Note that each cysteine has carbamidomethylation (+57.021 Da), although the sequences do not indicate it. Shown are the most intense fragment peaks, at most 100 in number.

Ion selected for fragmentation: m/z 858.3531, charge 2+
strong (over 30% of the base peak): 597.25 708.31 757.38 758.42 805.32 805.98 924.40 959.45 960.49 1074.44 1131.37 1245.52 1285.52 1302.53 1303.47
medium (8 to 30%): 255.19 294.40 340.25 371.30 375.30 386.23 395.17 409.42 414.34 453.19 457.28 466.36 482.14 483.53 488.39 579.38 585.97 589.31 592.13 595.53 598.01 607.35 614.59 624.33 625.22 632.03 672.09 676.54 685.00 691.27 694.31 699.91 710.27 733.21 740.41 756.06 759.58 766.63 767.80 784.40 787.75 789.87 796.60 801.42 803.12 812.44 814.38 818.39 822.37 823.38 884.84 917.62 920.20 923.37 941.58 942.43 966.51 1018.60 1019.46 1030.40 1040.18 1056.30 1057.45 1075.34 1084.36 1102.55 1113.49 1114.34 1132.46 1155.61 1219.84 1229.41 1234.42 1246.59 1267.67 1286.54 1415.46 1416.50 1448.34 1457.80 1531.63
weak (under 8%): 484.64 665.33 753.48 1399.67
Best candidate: no confident match
Observed mass: 1714.692 Da

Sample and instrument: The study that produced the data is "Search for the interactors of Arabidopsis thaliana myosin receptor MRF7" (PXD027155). The sample was sourced from Arabidopsis thaliana. Recorded for this sample: strain: Col-0; material: whole seedlings; genotype: wild type; treatment: GFP-Trap pull-down; time: 2 weeks; medium: half-strength MS agar; extract: GFP-Trap co-immunoprecipitate, in-gel trypsin digest. Digestion protease: trypsin. Note that the data were acquired on LTQ Orbitrap Velos with CID fragmentation. Expect fragment mass errors of up to 0.5 m/z.